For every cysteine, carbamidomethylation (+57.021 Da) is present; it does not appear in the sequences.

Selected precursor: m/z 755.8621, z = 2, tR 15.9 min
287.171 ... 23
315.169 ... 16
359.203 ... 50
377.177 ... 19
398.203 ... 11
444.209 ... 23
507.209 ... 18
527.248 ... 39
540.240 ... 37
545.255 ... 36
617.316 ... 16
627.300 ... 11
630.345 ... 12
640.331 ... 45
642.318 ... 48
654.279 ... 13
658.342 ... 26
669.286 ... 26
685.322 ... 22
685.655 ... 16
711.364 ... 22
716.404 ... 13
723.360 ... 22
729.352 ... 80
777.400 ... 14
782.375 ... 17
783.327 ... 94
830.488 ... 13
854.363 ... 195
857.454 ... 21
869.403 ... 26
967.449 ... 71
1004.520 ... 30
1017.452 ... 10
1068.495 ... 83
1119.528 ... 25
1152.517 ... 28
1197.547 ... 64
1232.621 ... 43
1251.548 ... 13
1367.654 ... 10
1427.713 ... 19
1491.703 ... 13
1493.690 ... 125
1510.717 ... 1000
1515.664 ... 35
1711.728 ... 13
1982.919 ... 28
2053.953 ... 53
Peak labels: y3+ 359.203, y6+ 642.318, y7+ 729.352, y8+ 857.454, y9+ 1004.520, y10+ 1119.528, y11+ 1232.621, b4+ 507.209, b5+ 654.279, b6+ 782.375, b7+ 869.403, b10+ 1152.517, y5-H2O+ 527.248, prec+ 1510.717
Possible identities:
1. YDLDFKSPADPSR - 99%
PTMs: none
Calculated mass: 1509.7100 Da
Precursor mass error: -0.2 ppm
Share of listed intensity explained: 54%
Backbone bonds with an ion: 7 of 12
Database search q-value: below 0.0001
From protein: Gamma-enolase (Eno2, P17183)
Residues: 257-269
Taxon: Mus musculus

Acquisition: Taxonomy: Mus musculus. Brain tissue sonicated in urea/SDS lysis buffer, lipid and nucleic acid removal, pre-clearing, enrichment of azide-labelled proteins on DBCO agarose beads, digestion, desalting; nanoElute C18 25 cm, 32 min gradient, timsTOF Pro DDA-PASEF. Experimental condition: extract: BONCAT-labelled protein enrichment (DBCO beads). Proteins were proteolysed with trypsin. The data come from timsTOF Pro.